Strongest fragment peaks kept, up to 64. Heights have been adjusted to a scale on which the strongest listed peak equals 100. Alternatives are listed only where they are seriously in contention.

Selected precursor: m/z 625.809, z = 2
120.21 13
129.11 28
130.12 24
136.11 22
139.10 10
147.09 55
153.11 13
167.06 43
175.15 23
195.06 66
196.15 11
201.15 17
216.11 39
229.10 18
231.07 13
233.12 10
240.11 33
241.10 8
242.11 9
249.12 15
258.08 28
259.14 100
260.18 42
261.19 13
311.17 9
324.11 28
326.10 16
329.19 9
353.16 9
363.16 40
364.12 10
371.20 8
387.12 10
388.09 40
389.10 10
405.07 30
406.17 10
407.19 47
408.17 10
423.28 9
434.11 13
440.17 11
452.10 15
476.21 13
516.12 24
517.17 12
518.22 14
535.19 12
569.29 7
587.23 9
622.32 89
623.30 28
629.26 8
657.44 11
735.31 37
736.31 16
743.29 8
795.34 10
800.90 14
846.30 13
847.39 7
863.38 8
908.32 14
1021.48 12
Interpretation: (-nh3)-QM(ox)EQISQFLK (secure)
Matched intensity: 44%; Protein's organism: Mus musculus; Order not fixed by the main ion series: Q1-M2
Ions assigned:
147.09: y1+
260.18: y2+
407.19: y3+
535.19: y4+
622.32: y5+
735.31: y6+
863.38: y7+
259.14: b2+
388.09: b3+
516.12: b4+
629.26: b5+
129.11: y1-H2O+
518.22: y4-NH3+
371.20: b3-NH3+
231.07: a2+
242.11: b2-NH3+ or y2-H2O+
389.10: b3+ isotope
408.17: y3+ isotope
623.30: y5+ isotope
736.31: y6+ isotope

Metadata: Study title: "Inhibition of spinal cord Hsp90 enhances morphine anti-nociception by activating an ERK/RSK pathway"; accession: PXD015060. In terms of species, the sample is from Mus musculus. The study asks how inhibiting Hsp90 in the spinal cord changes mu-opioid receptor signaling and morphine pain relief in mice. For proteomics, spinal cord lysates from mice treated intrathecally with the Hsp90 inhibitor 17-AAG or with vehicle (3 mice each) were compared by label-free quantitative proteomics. Recorded for this sample: material: spinal cord lysate; extract: SDS-PAGE gel slice, in-gel trypsin digest. Acquired on Orbitrap Fusion Lumos. MS2 resolution: low (0.5 m/z tolerance).